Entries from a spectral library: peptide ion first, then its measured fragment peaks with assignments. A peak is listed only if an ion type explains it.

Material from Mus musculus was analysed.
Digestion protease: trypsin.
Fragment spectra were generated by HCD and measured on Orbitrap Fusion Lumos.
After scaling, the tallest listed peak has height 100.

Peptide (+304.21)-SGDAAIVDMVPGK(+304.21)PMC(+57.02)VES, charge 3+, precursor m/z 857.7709
104.05 6 immonium M
215.10 3 internal-VD
217.08 3 y(2)-H2O
229.10 3 internal-PM
232.11 4 internal-C(+57.02)V-CO
260.11 3 internal-C(+57.02)V
305.21 14 cleaved tag
328.19 8 internal-IVD
389.13 10 internal-PMC(+57.02)
488.20 5 internal-PMC(+57.02)V
490.33 4 internal-GK(+304.21)
494.19 2 y(4)
564.30 10 b(3)
587.38 31 internal-PGK(+304.21)
617.24 4 internal-PMC(+57.02)VE
635.33 22 b(4)
654.84 13 y(9)²⁺
678.38 4 a(5)
686.45 2 internal-VPGK(+304.21)
706.37 100 b(5)
722.28 9 y(6)
791.46 3 a(6)
815.48 5 internal-PGK(+304.21)PM
819.45 35 b(6)
918.52 6 b(7)
925.52 3 b(13)²⁺
975.51 4 internal-PGK(+304.21)PMC(+57.02)
1033.55 41 b(8)
1154.59 3 y(7)
1164.59 9 b(9)
1211.61 3 y(8)
1263.65 6 b(10)
1290.66 2 y(9)-H2O
1308.66 35 y(9)
Assignment confidence: highly likely, 90%

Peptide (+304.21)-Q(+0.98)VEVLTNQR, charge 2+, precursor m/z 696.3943
112.09 9 immonium R-NH3
158.09 15 y(1)-NH3
175.12 86 y(1)
251.13 26 y(4)-NH3²⁺
286.15 24 y(2)-NH3
303.18 19 y(2)
305.21 40 cleaved tag
400.19 20 y(3)-NH3
406.26 22 a(1)
417.22 13 y(3)
434.26 51 b(1)
518.27 21 y(4)
533.33 20 b(2)
614.33 13 y(5)-NH3
631.35 24 y(5)
662.37 92 b(3)
687.39 16 precursor-H2O²⁺
687.88 19 precursor-NH3²⁺
730.42 75 y(6)
733.44 20 a(4)
761.44 100 b(4)
859.46 29 y(7)
874.52 47 b(5)
958.53 95 y(8)
975.57 16 b(6)
1089.61 13 b(7)
Assignment confidence: almost certain, 99%

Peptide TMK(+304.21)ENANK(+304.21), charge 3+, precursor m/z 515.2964
102.06 11 immonium E
104.05 13 immonium M
205.10 67 a(2)
215.09 3 b(2)-H2O
233.10 16 b(2)
305.21 97 cleaved tag
324.20 6 b(3)-H2O²⁺
333.20 12 b(3)²⁺
397.72 4 b(4)²⁺
433.31 4 y(1)-H2O
446.23 3 b(5)-NH3²⁺
451.32 84 y(1)
548.34 19 y(2)-NH3
565.36 100 y(2)
619.37 4 y(3)-NH3
636.40 49 y(3)
647.39 5 b(3)-H2O
647.88 6 y(6)-NH3²⁺
648.39 7 y(6)-NH3²⁺+i
656.40 10 y(6)²⁺
665.40 27 b(3)
676.39 12 internal-K(+304.21)EN
733.42 7 y(4)-NH3
750.44 14 y(4)
794.44 16 b(4)
861.47 3 y(5)-H2O
862.46 7 y(5)-NH3
879.49 7 y(5)
Assignment confidence: almost certain, 99%

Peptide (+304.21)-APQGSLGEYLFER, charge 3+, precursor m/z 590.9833
101.07 4 immonium Q
102.05 3 immonium E
120.08 11 immonium F
136.08 16 immonium Y
171.11 2 internal-LG
173.13 3 internal-SL-CO
175.12 19 y(1)
187.07 4 internal-GE
201.12 3 internal-SL
226.12 9 y(3)²⁺
249.12 3 internal-FE-CO
261.16 2 internal-LF
277.12 2 internal-FE
283.14 3 internal-PQG
287.13 4 y(2)-NH3
304.16 6 y(2)
305.21 8 cleaved tag
348.26 5 a(1)
350.13 8 internal-GEY
376.25 100 b(1)
434.20 4 y(3)-NH3
451.23 16 y(3)
463.22 2 internal-LGEY
473.30 5 b(2)
573.37 2 a(3)
601.36 15 b(3)
641.36 3 b(4)-NH3
658.39 17 b(4)
717.42 3 a(5)
727.38 34 y(5)
745.42 26 b(5)
830.51 2 a(6)
856.42 14 y(6)
858.50 3 b(6)
895.44 4 y(7)-H2O
913.44 79 y(7)
1026.53 14 y(8)
1044.57 4 b(8)
1113.56 6 y(9)
1170.58 12 y(10)
Assignment confidence: almost certain, 99%

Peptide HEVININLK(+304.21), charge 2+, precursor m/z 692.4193
110.07 45 immonium H
200.14 3 internal-IN-CO
201.12 2 internal-EV-CO
213.16 2 internal-VI
228.13 8 internal-IN
229.12 6 internal-EV
239.11 32 a(2)
249.10 19 b(2)-H2O
267.11 100 b(2)
305.21 9 cleaved tag
327.20 4 internal-VIN
338.18 4 a(3)
342.18 3 internal-NIN
342.20 2 internal-EVI
348.17 57 b(3)-H2O
366.18 56 b(3)
440.29 1 internal-VINI
451.27 7 a(4)
451.32 49 y(1)
455.26 2 internal-ININ
456.25 2 internal-EVIN
461.25 1 b(4)-H2O
479.26 20 b(4)
564.40 24 y(2)
565.31 4 a(5)
575.30 3 b(5)-H2O
576.28 7 b(5)-NH3
593.31 20 b(5)
660.44 2 y(3)-H2O
661.42 5 y(3)-NH3
678.40 4 a(6)
678.45 58 y(3)
683.41 4 precursor-H2O²⁺
688.38 2 b(6)-H2O
706.39 14 b(6)
791.53 22 y(4)
792.44 1 a(7)
803.40 2 b(7)-NH3
820.43 5 b(7)
888.55 6 y(5)-NH3
905.58 38 y(5)
933.52 4 b(8)
1001.63 4 y(6)-NH3
1018.66 23 y(6)
1100.70 4 y(7)-NH3
1117.73 17 y(7)
1246.77 5 y(8)
Assignment confidence: almost certain, 99%

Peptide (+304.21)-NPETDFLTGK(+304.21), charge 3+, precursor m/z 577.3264
120.08 100 immonium F
159.08 2 internal-TG
187.14 4 internal-LT-CO
199.11 2 internal-PE-CO
215.14 6 internal-LT
217.08 8 internal-TD
227.10 6 internal-PE
305.20 3 y(3)²⁺
305.22 13 cleaved tag
391.26 3 a(1)
419.26 92 b(1)
443.18 7 internal-PETD
451.32 32 y(1)
508.34 73 y(2)
591.38 3 y(3)-H2O
609.39 74 y(3)
617.36 5 a(3)
645.35 22 b(3)
722.48 13 y(4)
746.40 7 b(4)
861.43 90 b(5)
980.50 6 a(6)
1008.49 20 b(6)
Assignment confidence: almost certain, 99%